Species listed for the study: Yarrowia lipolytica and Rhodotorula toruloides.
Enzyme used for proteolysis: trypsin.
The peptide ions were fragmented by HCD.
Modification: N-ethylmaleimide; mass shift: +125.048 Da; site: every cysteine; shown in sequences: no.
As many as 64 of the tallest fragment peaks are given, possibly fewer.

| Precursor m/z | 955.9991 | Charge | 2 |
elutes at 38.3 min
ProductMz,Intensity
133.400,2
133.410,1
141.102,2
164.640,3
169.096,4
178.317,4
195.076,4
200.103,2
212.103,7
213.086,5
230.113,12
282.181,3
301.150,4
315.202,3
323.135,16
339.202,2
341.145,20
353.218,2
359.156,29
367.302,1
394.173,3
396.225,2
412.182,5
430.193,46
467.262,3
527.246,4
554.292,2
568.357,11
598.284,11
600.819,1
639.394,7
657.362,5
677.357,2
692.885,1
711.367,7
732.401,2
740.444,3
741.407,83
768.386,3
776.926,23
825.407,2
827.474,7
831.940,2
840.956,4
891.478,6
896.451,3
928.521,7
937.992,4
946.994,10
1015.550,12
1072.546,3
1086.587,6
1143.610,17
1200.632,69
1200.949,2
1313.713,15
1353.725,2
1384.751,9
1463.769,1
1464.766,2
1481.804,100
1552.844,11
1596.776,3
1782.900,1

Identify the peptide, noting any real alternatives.
[Acetyl]-STQAPALGGASTSTAPRPAK [0.99]

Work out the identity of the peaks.
141.102 [internal-AP-CO], 169.096 [internal-AP], 200.103 [internal-QA], 212.103 [internal-TQ-H2O], 213.086 [b2-H2O], 230.113 [internal-TQ], 282.181 [internal-PAL], 301.150 [internal-TQA], 315.202 [y3], 339.202 [internal-PALG], 341.145 [b3-H2O], 353.218 [internal-APAL], 359.156 [b3], 396.225 [internal-PALGG], 412.182 [b4-H2O], 430.193 [b4], 467.262 [internal-PALGGA], 527.246 [b5], 568.357 [y5], 598.284 [b6], 600.819 [y13++], 639.394 [y6], 657.362 [y14++], 692.885 [y15++], 711.367 [b7], 732.401 [y16-H2O++], 740.444 [y7], 741.407 [y16++], 768.386 [b8], 776.926 [y17++], 825.407 [b9], 827.474 [y8], 840.956 [y18++], 891.478 [y19++], 896.451 [b10], 928.521 [y9], 946.994 [p-H2O++], 1015.550 [y10], 1086.587 [y11], 1143.610 [y12], 1200.632 [y13], 1313.713 [y14], 1384.751 [y15], 1481.804 [y16], 1552.844 [y17]

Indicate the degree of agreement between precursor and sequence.
The theoretical value, m/z 956.0002, yields a relative error of -1.1 ppm.

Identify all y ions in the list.
y3, y5, y6, y7, y8, y9, y10, y11, y12, y13, y14, y15, y16, y17, y18 and y19.

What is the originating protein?
BY PROTMAP: gi|342319338|gb|EGU11287.1| Alpha-ketoglutarate-dependent sulfonate dioxygenase [Rhodotorula glutinis ATCC 204091] (FGENESH: predicted gene_1.222, A0A0K3CB48, Rhodotorula toruloides), residues 2 to 21; it is shared, with other genes numbering 2.